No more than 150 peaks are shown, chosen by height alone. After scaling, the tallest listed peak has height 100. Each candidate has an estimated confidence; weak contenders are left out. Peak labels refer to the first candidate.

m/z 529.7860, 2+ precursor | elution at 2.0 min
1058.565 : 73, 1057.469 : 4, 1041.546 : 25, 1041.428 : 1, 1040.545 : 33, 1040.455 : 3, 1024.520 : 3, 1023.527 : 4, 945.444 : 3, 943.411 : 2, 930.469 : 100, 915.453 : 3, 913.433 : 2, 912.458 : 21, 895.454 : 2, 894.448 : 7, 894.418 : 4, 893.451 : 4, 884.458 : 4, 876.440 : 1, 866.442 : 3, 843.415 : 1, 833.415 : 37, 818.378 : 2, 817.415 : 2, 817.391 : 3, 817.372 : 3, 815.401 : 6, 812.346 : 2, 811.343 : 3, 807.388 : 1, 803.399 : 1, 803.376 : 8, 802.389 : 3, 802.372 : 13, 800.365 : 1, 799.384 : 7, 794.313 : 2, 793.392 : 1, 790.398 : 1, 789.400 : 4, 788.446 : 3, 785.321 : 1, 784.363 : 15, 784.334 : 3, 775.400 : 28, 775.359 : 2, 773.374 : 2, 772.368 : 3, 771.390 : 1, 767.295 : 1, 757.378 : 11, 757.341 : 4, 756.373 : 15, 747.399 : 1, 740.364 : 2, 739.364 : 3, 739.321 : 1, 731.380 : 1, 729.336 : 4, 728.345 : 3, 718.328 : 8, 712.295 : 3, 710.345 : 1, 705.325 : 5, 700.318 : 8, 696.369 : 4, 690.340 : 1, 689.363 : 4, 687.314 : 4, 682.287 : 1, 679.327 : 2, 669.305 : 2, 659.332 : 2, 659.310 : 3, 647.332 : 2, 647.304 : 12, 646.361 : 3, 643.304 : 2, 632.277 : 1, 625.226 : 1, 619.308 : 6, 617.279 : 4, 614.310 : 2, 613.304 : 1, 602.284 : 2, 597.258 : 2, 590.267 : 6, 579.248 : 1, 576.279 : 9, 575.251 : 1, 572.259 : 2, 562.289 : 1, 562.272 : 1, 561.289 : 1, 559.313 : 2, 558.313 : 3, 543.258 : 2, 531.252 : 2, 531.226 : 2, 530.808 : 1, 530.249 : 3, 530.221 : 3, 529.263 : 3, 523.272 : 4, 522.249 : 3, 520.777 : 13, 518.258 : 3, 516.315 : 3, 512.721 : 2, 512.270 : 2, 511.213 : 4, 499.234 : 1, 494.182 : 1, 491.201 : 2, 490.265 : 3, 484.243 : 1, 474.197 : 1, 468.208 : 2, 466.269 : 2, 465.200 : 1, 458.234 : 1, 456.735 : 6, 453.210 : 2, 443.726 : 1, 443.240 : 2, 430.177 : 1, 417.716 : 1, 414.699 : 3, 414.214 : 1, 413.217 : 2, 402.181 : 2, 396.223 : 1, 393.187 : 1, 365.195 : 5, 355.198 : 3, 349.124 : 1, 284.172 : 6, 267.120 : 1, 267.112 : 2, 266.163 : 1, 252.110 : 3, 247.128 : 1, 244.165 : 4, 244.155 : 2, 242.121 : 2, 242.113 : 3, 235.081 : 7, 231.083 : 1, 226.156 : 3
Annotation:
y8: 930.469
p: 1058.565
y7: 833.415
b7: 775.400
b8: 912.458
p-H2O(2+): 520.777
internal PGSLYE: 647.304
y4: 576.279
b8-H2O: 894.448
y7-H2O: 815.401
y2: 284.172
b8(2+): 456.735
y5: 689.363
a8: 884.458
b6: 646.361
b2: 226.156
internal PGSL: 355.198
internal PGS: 242.113
y3: 413.217
b8-H2O 13C: 895.454
internal LYEH: 543.258
b5-NH3: 466.269
y2-H2O: 266.163
Assignment: KPGSLYEHK
How sure: 0.99
Runners-up: none
Mods: none | Monoisotopic mass: 1057.5556 Da | Matched intensity: 46% | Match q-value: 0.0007

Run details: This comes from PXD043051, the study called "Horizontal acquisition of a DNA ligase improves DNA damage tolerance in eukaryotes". The specimen is from Adineta vaga. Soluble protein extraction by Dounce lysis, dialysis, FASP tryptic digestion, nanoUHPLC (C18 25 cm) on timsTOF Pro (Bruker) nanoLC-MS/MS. Sample details: material: whole animal soluble protein extract. Protein digestion was performed with trypsin. Which instrument? timsTOF Pro.